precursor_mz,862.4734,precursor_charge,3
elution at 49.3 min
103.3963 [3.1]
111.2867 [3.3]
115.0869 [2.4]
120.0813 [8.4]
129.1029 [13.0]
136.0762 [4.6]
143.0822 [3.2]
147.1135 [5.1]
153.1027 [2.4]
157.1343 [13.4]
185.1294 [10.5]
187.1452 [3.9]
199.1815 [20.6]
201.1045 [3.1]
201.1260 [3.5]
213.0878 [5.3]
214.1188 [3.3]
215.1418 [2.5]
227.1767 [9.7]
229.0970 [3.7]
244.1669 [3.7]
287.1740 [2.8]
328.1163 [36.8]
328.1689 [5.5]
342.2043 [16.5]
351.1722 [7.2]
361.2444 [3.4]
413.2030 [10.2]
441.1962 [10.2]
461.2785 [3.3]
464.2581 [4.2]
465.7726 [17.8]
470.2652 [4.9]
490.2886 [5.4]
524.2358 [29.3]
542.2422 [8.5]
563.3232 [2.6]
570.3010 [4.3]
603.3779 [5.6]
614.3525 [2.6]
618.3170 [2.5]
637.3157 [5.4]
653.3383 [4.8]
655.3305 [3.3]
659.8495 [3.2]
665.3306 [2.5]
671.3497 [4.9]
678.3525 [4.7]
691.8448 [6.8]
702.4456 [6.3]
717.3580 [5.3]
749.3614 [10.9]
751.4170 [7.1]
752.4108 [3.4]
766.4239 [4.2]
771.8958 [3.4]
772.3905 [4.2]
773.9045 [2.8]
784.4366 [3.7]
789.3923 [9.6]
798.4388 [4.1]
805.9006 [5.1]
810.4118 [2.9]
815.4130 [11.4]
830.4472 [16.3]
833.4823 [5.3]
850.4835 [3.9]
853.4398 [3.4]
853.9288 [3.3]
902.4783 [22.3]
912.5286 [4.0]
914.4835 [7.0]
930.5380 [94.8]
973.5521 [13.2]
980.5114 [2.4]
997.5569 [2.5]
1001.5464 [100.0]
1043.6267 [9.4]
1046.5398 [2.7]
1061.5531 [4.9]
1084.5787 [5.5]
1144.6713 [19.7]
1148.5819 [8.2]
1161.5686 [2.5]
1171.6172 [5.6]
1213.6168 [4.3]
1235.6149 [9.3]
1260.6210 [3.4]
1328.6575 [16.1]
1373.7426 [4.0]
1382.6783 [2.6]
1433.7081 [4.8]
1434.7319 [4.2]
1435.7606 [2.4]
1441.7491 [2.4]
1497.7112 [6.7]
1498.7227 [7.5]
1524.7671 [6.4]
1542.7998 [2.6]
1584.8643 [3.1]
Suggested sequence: AFIERGDLVPDDITIPMVLETLK, 0.98
Theoretical neutral mass: 2584.3822 Da
Explained intensity: 54%
Backbone bonds with an ion: 14 of 22
Protein match: Adenylate kinase (adk, Q72AR0)
Taxon: Nitratidesulfovibrio vulgaris
Neutral mass: 2584.398 Da
Residues the ladder does not order: A1-D7, P10-D11, T21-L22
Assigned peaks: 120.0813 -> imm F | 129.1029 -> y1-H2O | 147.1135 -> y1 | 187.1452 -> internal IT-CO | 201.1045 -> b2-H2O | 213.0878 -> internal PD | 215.1418 -> internal IT | 328.1163 -> internal PDD | 328.1689 -> internal PMV | 361.2444 -> y3 | 465.7726 -> y8(2+) | 490.2886 -> y4 | 570.3010 -> internal PMVLE | 603.3779 -> y5 | 655.3305 -> internal PDDITI | 671.3497 -> internal PMVLET | 702.4456 -> y6 | 771.8958 -> b14(2+) | 772.3905 -> b14(2+) isotope | 789.3923 -> b7 | 833.4823 -> y7 | 902.4783 -> b8 | 912.5286 -> y8-H2O | 930.5380 -> y8 | 973.5521 -> a9 | 1001.5464 -> b9 | 1043.6267 -> y9 | 1144.6713 -> y10 | 1213.6168 -> b11 | 1328.6575 -> b12 | 1441.7491 -> b13 | 1524.7671 -> b14-H2O | 1542.7998 -> b14 | 1584.8643 -> y14
Likely interfering peptide: IIDFSSFVHDVLGM[Oxidation]K, 2+, precursor 862.45. Ions: 227.1767 -> b2 | 342.2043 -> b3 | 351.1722 -> y3 | 464.2581 -> y4 | 563.3232 -> y5 | 678.3525 -> y6 | 810.4118 -> b7 | 815.4130 -> y7 | 914.4835 -> y8 | 1046.5398 -> b9 | 1061.5531 -> y9 | 1148.5819 -> y10 | 1161.5686 -> b10 | 1235.6149 -> y11 | 1382.6783 -> y12 | 1497.7112 -> y13

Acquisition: The study's record names Nitratidesulfovibrio vulgaris str. Hildenborough and Methanococcus maripaludis S2. Experimental condition: material: whole cells; medium: CCMA medium, anaerobic, 37 °C; time: stationary phase. The protease used was trypsin. The fragmentation method was HCD, and the measurements were made on Orbitrap Exploris 480.